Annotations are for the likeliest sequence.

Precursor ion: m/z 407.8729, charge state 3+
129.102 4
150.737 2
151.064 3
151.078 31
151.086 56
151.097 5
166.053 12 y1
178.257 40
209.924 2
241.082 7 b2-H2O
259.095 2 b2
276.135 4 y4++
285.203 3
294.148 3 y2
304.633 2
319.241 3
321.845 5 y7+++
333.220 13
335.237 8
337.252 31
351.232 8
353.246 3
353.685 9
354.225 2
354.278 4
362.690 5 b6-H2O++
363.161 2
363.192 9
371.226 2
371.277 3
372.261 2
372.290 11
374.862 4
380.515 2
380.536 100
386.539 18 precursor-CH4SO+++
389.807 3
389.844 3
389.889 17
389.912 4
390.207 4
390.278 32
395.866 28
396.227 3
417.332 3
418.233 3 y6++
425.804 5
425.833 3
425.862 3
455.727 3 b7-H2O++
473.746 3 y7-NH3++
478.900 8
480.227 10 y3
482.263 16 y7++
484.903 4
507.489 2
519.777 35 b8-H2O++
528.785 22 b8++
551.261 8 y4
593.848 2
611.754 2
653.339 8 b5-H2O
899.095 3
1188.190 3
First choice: EEQRKAWKM[Oxidation]
Conf.: confident
Calculated monoisotopic mass: 1220.5972 Da | Explained intensity: 25% | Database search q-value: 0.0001 | From protein: Ubiquitin carboxyl-terminal hydrolase 22 (USP22, Q9UPT9) | Position in protein: 130-138 | Species: Homo sapiens | Measured neutral mass: 1220.597 Da

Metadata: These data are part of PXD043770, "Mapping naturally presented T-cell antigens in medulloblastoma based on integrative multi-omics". The sample was prepared from Homo sapiens. The sample: material: brain tumor tissue; clinical group: medulloblastoma; extract: HLA class I immunoprecipitation (W6/32). Enzyme field: none; sample not digested. Recorded with CID fragmentation (instrument: Orbitrap Fusion Lumos).